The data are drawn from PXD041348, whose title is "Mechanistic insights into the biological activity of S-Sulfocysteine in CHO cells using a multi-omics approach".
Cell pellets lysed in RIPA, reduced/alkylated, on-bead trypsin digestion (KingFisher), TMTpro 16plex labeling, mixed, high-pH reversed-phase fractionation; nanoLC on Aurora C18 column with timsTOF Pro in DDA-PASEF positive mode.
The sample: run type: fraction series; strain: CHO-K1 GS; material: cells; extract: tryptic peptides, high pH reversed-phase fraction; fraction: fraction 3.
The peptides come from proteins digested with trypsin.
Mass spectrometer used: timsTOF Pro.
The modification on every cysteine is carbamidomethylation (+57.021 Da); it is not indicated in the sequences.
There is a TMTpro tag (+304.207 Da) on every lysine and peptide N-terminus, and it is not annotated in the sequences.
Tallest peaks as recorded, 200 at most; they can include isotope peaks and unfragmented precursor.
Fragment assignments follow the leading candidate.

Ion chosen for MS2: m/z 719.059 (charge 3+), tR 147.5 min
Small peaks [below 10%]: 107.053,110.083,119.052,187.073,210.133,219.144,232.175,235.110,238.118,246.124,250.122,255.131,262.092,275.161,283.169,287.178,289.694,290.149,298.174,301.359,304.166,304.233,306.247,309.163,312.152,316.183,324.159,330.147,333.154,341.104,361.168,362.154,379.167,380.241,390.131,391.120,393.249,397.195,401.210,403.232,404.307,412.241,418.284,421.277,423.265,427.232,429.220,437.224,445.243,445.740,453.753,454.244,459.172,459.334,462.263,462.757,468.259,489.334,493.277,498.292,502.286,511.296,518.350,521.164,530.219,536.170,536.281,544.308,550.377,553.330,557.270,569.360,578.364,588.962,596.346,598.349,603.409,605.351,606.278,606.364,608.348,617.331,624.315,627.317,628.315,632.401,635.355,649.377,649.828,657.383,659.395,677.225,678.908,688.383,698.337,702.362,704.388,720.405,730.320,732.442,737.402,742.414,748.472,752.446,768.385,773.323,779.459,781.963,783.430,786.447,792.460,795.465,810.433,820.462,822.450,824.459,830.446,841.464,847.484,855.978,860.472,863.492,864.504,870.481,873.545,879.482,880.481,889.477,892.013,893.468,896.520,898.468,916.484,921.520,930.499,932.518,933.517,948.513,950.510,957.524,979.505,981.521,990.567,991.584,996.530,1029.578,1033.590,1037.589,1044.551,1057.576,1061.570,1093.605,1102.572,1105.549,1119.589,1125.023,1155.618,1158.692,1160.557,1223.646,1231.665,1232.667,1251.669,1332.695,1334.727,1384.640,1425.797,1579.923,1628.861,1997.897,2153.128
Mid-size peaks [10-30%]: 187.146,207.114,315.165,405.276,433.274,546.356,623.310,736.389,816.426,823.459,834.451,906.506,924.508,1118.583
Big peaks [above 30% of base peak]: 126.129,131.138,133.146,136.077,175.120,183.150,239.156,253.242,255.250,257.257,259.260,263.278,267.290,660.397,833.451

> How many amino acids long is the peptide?
A total of 16 residues.

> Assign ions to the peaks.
{"833.451": "y7", "136.077": "imm Y", "660.397": "b3", "133.146": "tag reporter", "131.138": "tag reporter", "126.129": "tag reporter", "175.120": "y1", "924.508": "b5", "906.506": "b5-18", "433.274": "b1", "546.356": "b2", "1118.583": "y10", "623.310": "y5", "823.459": "b4", "834.451": "y7 13C", "405.276": "a1", "736.389": "y6", "816.426": "y7-17", "1231.665": "y11", "932.518": "y8", "795.465": "a4", "896.520": "a5", "632.401": "a3", "824.459": "b4 13C", "1119.589": "y10 13C", "1037.589": "b6", "1061.570": "y9", "1332.695": "y12", "445.243": "internal PISF", "1044.551": "y9-17", "544.308": "internal PISFV", "1223.646": "b8", "298.174": "internal PIS", "606.278": "y5-17", "536.281": "y4", "933.517": "y8 13C", "290.149": "y2", "624.315": "y5 13C", "1232.667": "y11 13C"}

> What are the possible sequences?
QLNYTIGEVPISFVDR [99%]

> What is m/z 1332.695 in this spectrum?
For m/z 1332.695, the assignment is y12: the last 12 residues (TIGEVPISFVDR), charge 1+.

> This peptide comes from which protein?
Dolichol-phosphate mannosyltransferase subunit 1 (DPM1, Q9WU83), residues 225 to 240 (not unique: other genes encoding it, 3).